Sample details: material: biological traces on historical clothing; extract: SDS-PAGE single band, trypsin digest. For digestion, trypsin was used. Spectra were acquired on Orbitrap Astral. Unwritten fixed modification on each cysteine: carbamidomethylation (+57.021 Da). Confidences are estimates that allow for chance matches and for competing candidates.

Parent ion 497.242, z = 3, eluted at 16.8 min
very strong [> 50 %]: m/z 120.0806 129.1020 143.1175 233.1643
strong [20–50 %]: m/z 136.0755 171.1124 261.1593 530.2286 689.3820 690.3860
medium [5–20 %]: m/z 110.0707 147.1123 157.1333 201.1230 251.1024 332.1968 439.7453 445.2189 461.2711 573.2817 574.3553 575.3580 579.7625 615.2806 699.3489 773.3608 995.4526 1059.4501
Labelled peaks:
  147.11 y1 +K
  573.28 y5
  773.36 y7 +AE
  1059.45 y10 +GND
  530.23 y10^2+
  579.76 y11^2+ +V
  615.28 y12^2+ +A
  261.16 b2 +FI
  332.20 b3 +A
  129.10 y1-18
  995.45 y10-64
  699.35 b7-18
  233.16 a2
  143.12 int AV-28
  171.11 int AV
  110.07 imm(H)
  120.08 imm(F)
Sequence: FIAVGNDAEAM[Oxidation]AHK (very likely, 90%)
Elemental formula: C64H100N18O21S; Calculated mass: 1488.7031 Da; Backbone bonds with an ion: 6 of 13; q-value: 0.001